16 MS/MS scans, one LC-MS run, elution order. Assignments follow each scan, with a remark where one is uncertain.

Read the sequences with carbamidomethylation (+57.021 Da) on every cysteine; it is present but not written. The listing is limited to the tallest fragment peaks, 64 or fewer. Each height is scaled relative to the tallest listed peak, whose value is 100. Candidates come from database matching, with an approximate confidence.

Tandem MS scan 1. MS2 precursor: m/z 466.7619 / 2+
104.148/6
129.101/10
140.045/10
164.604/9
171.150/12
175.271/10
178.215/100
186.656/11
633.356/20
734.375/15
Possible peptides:
- KGNKTQEK [60%]
- other [40%]
Annotation:
129.101 y1-H2O+
633.356 y5+

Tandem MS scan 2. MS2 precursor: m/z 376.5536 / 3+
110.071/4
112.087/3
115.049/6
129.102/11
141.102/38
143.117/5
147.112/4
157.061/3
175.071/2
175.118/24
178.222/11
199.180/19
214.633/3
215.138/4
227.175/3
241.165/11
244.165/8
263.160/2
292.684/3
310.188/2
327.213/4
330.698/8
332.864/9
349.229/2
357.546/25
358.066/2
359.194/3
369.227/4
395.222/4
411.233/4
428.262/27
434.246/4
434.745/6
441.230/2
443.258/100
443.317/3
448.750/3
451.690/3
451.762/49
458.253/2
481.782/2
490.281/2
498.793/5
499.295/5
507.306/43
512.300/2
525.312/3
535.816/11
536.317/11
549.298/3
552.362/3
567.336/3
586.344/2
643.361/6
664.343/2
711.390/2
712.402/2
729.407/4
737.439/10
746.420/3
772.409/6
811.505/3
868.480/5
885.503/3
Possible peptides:
- K(+114.04)MGLRPGVR [80%]
- other [20%]
Annotation:
112.087 immonium R-NH3
175.118 y1+
214.633 y4++
292.684 y5++
327.213 int(GLR)
349.229 y6++
369.227 y7-NH3++
411.233 y4-NH3+
428.262 y4+
434.745 y8-NH3++
443.258 y8++
458.253 int(MGLR)
567.336 y5-NH3+
737.439 y7-NH3+
868.480 y8-NH3+
885.503 y8+

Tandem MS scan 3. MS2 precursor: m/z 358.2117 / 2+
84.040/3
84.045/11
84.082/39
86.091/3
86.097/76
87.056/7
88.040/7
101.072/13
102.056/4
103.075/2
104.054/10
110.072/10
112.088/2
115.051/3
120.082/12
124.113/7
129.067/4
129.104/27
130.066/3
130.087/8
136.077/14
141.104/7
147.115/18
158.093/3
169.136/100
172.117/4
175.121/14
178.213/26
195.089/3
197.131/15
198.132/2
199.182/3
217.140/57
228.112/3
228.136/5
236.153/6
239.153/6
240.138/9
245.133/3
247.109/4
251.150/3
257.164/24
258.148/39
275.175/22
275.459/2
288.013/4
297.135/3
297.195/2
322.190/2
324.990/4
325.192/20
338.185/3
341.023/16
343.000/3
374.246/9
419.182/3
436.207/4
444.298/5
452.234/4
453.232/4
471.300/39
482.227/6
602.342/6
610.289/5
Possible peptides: no confident match

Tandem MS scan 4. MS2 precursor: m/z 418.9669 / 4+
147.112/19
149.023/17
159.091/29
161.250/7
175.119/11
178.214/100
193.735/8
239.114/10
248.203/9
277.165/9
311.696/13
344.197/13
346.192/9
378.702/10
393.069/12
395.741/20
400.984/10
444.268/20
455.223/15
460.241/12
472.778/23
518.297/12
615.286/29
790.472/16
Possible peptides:
- TPQQLWYTHEK(+114.04)K [85%]
- other [15%]
Intensity explained: 17% | Taxon: Homo sapiens
Annotation:
147.112 y1+
159.091 immonium W
378.702 y5++
455.223 b4+

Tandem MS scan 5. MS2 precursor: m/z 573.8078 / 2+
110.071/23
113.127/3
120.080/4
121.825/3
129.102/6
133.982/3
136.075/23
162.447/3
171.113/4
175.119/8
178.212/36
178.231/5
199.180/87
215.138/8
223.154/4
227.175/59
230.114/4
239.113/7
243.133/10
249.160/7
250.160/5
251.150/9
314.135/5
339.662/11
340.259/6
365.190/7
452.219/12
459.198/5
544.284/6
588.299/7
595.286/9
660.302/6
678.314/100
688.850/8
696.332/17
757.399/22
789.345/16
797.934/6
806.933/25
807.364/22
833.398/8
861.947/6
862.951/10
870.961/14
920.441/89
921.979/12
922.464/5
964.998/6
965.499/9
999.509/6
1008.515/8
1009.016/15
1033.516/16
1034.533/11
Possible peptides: no peptide assigned

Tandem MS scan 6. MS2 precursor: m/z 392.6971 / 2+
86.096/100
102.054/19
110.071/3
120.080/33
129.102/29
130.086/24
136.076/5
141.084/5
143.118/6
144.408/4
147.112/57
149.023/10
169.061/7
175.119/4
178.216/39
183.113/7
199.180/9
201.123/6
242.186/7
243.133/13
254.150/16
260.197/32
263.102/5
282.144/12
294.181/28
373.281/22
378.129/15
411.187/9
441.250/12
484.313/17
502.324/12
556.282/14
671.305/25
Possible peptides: unknown

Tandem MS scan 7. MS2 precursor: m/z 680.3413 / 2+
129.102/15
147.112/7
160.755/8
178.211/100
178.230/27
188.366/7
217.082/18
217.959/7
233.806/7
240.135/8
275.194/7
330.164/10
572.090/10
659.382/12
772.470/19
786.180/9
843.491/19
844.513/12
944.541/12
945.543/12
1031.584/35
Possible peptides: no peptide assigned

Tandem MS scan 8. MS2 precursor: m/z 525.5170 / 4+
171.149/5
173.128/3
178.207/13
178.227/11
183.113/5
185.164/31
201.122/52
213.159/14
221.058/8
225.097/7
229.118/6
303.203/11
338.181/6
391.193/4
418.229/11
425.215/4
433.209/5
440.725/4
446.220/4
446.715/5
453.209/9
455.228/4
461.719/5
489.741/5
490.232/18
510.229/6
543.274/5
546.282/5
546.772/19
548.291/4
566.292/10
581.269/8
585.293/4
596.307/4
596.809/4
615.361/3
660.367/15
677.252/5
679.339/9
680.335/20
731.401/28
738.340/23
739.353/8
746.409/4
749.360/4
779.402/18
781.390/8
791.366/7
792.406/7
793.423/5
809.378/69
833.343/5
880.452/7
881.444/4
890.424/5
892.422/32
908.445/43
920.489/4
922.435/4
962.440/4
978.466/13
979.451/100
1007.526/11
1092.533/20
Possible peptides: unknown

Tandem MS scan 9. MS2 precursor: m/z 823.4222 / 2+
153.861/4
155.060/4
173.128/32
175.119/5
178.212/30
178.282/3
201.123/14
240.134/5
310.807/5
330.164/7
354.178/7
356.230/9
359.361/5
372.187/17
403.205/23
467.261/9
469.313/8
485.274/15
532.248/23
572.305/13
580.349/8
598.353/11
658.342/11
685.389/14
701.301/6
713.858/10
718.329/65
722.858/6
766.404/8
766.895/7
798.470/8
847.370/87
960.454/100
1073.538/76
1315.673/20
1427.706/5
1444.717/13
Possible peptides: not identified

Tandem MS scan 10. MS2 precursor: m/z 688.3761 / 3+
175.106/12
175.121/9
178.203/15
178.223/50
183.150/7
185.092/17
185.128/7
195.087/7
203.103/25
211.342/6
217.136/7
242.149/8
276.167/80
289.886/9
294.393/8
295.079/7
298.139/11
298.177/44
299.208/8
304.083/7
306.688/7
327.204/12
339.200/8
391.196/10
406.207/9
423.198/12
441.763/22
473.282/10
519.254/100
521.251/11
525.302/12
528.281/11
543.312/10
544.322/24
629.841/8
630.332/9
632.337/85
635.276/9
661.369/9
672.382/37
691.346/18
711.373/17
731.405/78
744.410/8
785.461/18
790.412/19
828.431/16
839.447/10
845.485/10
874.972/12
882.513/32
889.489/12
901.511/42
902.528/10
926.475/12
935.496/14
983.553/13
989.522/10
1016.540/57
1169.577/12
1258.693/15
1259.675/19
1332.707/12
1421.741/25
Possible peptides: not identified

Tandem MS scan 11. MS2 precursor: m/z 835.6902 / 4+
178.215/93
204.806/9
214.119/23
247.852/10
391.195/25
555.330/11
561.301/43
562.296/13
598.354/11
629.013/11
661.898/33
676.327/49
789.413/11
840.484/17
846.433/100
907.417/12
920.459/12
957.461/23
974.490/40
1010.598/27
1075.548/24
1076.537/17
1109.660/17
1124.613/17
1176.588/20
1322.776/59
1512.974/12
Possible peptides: unassigned

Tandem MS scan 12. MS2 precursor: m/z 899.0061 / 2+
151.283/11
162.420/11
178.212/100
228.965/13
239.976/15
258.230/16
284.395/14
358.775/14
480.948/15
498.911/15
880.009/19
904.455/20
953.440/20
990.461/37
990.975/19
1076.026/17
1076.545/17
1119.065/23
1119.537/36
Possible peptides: no reliable match

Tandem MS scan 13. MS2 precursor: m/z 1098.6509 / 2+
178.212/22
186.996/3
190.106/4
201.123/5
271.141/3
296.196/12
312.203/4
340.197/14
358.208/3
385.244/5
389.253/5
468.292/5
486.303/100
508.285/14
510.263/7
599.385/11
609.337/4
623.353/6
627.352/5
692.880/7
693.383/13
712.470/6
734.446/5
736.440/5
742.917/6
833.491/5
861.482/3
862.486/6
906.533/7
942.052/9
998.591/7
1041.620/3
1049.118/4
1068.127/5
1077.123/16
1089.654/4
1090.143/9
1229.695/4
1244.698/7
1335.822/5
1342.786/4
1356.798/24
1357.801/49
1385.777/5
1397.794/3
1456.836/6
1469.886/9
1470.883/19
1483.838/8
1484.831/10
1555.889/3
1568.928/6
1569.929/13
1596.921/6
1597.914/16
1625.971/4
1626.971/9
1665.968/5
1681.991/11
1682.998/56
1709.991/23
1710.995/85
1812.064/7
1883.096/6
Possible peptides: not identified

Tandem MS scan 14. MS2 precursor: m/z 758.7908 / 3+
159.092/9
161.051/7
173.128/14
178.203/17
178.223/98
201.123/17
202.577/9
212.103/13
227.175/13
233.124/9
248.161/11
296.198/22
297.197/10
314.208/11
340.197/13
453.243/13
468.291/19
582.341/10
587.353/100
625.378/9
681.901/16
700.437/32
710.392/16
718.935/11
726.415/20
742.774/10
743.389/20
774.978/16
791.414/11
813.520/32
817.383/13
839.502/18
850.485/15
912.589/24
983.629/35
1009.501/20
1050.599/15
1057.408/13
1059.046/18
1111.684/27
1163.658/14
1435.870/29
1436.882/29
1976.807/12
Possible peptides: no confident match

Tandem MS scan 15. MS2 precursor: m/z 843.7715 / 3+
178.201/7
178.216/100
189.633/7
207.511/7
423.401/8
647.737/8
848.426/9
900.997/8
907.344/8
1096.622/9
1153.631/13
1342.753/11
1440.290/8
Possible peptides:
- TANEGGSLLYEQLGYK(+114.04)AFGLVGK [45%]
- TANEGGSLLYEQLGYKAFGLVGK(+114.04) [10%]
- other [45%]
Annotation, taking the likeliest candidate:
1096.622 y9+
1153.631 y10+

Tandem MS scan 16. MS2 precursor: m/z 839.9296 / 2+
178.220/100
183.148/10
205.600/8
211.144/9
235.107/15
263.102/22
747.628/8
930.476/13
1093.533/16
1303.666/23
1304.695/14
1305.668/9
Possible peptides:
- YAKGGKGSAVPSDSQAR [60%]
- other [40%]
Annotation:
235.107 b2+
930.476 y9+
1305.668 b14+

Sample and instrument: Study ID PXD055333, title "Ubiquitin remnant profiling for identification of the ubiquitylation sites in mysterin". The sample is from Homo sapiens. Experimental condition: strain: HEK293T; material: cells; genotype: mysterin wild type overexpression; extract: K-ε-GG ubiquitin remnant peptide enrichment. The proteins underwent trypsin digestion. Acquisition: HCD on Orbitrap Fusion Lumos.